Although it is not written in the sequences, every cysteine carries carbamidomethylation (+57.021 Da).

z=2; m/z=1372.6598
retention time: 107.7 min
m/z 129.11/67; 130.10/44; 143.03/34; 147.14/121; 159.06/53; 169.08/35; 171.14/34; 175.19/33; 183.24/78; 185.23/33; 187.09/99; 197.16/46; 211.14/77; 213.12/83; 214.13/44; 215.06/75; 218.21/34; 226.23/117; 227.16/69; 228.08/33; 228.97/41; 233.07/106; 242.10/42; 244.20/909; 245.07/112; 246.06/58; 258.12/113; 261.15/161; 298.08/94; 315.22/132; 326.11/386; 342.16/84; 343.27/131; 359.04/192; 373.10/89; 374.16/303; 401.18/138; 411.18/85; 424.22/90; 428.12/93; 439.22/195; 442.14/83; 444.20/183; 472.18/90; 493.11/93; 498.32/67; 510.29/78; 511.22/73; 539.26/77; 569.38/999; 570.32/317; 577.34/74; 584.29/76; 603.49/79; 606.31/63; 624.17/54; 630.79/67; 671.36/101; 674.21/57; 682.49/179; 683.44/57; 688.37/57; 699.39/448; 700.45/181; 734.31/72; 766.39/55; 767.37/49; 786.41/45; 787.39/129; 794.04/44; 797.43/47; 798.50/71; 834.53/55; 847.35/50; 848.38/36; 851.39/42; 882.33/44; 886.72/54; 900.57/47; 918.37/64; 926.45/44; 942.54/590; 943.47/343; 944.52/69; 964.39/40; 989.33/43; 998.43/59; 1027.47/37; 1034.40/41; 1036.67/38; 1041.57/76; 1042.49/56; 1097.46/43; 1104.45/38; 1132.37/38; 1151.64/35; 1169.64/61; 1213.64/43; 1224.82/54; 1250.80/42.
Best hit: VDADAAGADM[Oxidation]DDILWQVPYLPIDPK (very strong, 99%)
Formula: C123H186N28O41S
Monoisotopic mass: 2743.3051 Da
Precursor mass error: -0.0 ppm
Matched intensity: 46%
Protein's organism: Mycolicibacterium smegmatis
Observed mass: 2743.305 Da
Peaks accounted for: 129.11: y1-18, 147.14: y1, 159.06: immonium W, 187.09: a2, 197.16: b2-18, 215.06: b2, 226.23: y2-18, 244.20: y2, 258.12: a3, 342.16: y3-17, 373.10: a4, 401.18: b4, 444.20: a5, 472.18: b5, 569.38: y5, 570.32: y5 isotope, 671.36: b8, 682.49: y6, 683.44: y6 isotope, 786.41: b9, 942.54: y8, 943.47: y8 isotope, 1041.57: y9, 1042.49: y9 isotope, 1151.64: y10-18, 1169.64: y10

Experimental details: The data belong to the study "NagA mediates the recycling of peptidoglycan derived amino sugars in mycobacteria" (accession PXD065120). Source species: Mycolicibacterium smegmatis. Sample conditions: material: whole cells; medium: Middlebrook 7H9; time: mid-exponential phase (OD600 0.8); genotype: nagA deletion mutant. Protease: trypsin. Source instrument: Orbitrap Fusion. Fragment masses are of low resolution, good to about 0.5 m/z.